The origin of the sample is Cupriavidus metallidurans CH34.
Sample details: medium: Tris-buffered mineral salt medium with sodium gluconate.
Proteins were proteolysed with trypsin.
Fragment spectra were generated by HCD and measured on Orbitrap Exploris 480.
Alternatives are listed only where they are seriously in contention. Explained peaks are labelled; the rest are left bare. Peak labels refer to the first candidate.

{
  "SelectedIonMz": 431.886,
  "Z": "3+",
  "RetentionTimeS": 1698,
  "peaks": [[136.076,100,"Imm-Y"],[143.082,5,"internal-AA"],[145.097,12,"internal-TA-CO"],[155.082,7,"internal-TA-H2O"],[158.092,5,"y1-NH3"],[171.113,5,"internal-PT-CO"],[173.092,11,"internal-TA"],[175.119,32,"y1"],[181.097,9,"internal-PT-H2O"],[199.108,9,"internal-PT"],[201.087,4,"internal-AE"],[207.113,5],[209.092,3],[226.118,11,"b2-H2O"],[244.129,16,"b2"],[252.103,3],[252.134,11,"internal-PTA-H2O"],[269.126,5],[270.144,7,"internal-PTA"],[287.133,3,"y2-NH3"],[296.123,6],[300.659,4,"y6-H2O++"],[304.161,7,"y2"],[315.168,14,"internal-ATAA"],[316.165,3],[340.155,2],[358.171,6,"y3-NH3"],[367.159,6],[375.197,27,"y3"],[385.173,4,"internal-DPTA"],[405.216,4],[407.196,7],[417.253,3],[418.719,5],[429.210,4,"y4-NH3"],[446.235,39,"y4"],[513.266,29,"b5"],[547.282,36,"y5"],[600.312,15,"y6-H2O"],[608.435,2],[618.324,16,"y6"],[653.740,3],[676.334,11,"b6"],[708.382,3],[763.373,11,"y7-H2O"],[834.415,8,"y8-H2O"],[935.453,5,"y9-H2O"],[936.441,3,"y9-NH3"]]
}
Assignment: KDPTAYATAAER (99%)
PTMs: none; Monoisotopic mass: 1292.6361 Da; Matched intensity: 89%; Bond coverage: 8 of 11; Protein match: Serine protein kinase (yeaG, Q1LGF4); Position in protein: 30-41; Taxon: Cupriavidus metallidurans; Order not fixed by the main ion series: K1-D2, P3-A5